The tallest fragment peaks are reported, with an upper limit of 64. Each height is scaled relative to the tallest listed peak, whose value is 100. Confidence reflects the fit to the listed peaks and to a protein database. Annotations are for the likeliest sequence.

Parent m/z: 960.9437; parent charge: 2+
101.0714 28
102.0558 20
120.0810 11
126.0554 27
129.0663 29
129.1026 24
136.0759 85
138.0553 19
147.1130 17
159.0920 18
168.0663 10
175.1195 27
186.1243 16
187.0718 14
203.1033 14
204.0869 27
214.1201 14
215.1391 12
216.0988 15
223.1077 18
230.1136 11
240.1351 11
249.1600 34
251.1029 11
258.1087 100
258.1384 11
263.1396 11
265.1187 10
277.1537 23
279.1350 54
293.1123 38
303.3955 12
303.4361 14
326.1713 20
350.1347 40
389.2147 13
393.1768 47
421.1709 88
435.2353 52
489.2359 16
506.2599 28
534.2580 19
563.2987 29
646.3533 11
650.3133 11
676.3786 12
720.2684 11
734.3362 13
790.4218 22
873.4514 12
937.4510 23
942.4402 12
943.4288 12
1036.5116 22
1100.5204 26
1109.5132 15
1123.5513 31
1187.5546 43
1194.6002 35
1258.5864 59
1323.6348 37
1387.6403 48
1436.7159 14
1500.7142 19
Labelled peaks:
mz,ion
279.14,y2 +PY
435.24,y3 +R
563.30,y4 +Q
676.38,y5 +L
790.42,y6 +N
937.45,y7 +M(+15.99)
1100.52,y8 +Y
1187.55,y9 +S
1258.59,y10 +A
1387.64,y11 +E
1500.71,y12 +I
129.07,b2 +AG
258.11,b3 +E
421.17,b4 +Y
534.26,b5 +I
734.34,b7 +EA
1123.55,y9-CH4SO
1323.63,y11-CH4SO
1436.72,y12-CH4SO
101.07,a2
230.11,a3
393.18,a4
506.26,a5
187.07,int. GE
223.11,int. SY-CO
249.16,int. YI-CO
251.10,int. SY
265.12,int. EY-CO
277.15,int. YI
293.11,int. EY
350.13,int. GEY
102.06,imm(E)
136.08,imm(Y)
Peptide call: AGEYIEASYM(+15.99)NLQRPY (99%)
PTMs: oxidation on M10 | Elemental formula: C85H125N21O28S | Calculated mass: 1919.8724 Da | Share of listed intensity explained: 69% | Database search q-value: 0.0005 | From protein: Complement C3 (C3, P01027) | Species: Mus musculus | Precursor neutral mass: 1919.873 Da

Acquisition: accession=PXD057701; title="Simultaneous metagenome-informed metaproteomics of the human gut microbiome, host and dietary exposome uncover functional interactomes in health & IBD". The study's record names Homo sapiens and Mus musculus. Proteins were digested with trypsin. Note that fragmentation was by HCD.